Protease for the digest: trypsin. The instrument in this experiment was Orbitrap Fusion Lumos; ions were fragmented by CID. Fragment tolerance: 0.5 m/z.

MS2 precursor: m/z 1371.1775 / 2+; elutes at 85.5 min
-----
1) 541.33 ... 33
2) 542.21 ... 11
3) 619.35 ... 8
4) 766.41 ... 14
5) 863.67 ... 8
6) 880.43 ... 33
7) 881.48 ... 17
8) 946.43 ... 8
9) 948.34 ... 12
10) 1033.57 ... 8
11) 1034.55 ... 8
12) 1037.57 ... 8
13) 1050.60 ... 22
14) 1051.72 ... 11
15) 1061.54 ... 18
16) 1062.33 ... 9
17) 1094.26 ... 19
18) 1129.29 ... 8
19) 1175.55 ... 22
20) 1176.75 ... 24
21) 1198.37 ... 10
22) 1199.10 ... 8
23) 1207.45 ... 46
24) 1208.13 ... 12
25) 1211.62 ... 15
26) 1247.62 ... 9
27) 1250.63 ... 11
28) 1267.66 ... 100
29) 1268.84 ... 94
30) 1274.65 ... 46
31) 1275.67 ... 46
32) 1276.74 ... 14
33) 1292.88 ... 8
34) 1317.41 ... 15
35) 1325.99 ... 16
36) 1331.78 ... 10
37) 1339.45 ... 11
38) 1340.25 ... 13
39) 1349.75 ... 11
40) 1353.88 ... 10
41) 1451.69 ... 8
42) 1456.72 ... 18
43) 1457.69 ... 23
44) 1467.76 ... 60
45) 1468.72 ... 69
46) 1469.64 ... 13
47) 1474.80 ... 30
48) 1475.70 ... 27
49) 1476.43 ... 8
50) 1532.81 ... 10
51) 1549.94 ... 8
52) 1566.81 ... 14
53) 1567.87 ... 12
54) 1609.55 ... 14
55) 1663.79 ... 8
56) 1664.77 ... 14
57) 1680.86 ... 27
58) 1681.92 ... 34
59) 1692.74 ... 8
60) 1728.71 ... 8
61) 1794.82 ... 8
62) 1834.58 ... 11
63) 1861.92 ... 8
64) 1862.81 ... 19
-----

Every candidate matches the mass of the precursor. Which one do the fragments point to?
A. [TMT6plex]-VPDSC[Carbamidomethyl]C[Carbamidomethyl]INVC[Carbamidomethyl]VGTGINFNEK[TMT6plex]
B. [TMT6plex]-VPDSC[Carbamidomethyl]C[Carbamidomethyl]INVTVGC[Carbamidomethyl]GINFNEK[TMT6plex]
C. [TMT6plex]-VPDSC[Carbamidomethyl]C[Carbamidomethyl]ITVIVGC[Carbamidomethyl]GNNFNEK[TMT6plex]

Option B: [TMT6plex]-VPDSC[Carbamidomethyl]C[Carbamidomethyl]INVTVGC[Carbamidomethyl]GINFNEK[TMT6plex].

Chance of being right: 0.99
Annotated peaks:
ion	m/z
y(9)	1267.66
y(9) M+1	1268.84
y(11) M+1	1468.72
y(11)	1467.76
y(19)^2+	1207.45
b(9) M+1	1275.67
b(9)	1274.65
y(13) M+1	1681.92
y(5)	880.43
b(3)	541.33
b(11)	1474.80
b(11) M+1	1475.70
y(13)	1680.86
b(11)-17	1457.69
y(7)	1050.60
b(8)	1175.55
b(11)-18	1456.72
b(7)	1061.54
y(5) M+1	881.48
y(4)	766.41
y(12)	1566.81
b(6)	948.34
y(12) M+1	1567.87
b(3) M+1	542.21
y(9)-17	1250.63
y(7) M+1	1051.72
y(10)-17	1349.75
b(15)	1861.92
y(12)-17	1549.94
y(3)	619.35